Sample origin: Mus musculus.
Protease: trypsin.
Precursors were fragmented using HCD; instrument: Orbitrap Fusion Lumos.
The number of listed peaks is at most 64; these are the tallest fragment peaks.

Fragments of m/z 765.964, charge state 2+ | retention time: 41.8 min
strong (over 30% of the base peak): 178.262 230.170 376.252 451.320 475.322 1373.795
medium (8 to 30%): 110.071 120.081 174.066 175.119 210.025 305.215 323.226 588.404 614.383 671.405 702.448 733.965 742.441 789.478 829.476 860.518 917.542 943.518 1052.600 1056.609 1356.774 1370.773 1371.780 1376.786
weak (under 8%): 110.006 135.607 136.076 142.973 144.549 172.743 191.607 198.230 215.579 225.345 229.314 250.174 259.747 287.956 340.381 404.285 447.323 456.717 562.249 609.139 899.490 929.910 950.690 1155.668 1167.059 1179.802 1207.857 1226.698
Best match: [TMTpro]-AVINSAGYK[TMTpro], probability 0.99
PTMs: a TMTpro tag on the N-terminus and a TMTpro tag on K9
Bond coverage: 8 of 8
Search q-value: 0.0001
Source protein: Protein Niban 2 (Niban2, Q8R1F1)
Protein's organism: Mus musculus
Precursor neutral mass: 1529.913 Da
Residues whose order the peaks leave open: none
Interpreted peaks:
mz,ion
376.252,b1+
475.322,b2+
451.320,y1+
943.518,y6+
671.405,y3+
305.215,intact tag
702.448,b4+
588.404,b3+
1056.609,y7+
742.441,y4+
829.476,y5+
860.518,b6+
789.478,b5+
917.542,b7+
614.383,y2+
447.323,a2+
1155.668,y8+
136.076,immonium Y